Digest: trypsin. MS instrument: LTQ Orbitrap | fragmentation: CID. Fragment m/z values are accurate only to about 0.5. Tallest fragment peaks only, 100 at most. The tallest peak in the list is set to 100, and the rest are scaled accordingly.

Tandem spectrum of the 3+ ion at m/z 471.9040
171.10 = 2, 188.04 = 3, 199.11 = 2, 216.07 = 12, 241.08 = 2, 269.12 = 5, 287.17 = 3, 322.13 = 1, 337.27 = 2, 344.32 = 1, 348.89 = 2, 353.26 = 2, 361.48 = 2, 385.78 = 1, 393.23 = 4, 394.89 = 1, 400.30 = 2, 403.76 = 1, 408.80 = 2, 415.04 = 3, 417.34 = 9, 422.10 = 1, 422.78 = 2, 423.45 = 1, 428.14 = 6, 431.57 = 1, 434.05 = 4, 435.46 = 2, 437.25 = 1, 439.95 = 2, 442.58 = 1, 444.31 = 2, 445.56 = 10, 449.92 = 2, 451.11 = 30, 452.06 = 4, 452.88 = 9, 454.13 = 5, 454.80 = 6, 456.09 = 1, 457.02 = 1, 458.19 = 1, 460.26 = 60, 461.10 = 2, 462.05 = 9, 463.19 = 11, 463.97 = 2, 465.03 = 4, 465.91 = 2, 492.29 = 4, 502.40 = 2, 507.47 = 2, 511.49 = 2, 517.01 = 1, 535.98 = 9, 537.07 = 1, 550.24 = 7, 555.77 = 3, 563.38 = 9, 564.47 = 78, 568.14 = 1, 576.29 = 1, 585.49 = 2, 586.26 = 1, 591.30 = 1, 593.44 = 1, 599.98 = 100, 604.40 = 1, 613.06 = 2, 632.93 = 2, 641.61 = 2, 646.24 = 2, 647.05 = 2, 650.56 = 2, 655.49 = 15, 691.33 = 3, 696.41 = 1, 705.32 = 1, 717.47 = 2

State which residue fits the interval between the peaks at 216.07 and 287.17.
The interval measures 71.10 and matches alanine (A), residue mass 71.04.

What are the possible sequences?
NTAGGANHQAVAFR (confidence 99%)

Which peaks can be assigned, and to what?
599.98,y12^2+
564.47,y11^2+
216.07,b2
452.88,b10-18^2+
563.38,y5
462.05,b10^2+
535.98,y10^2+
417.34,b9-18^2+
269.12,b3-18
393.23,y3
492.29,y4
287.17,b3
691.33,y6
650.56,y13^2+
199.11,b2-17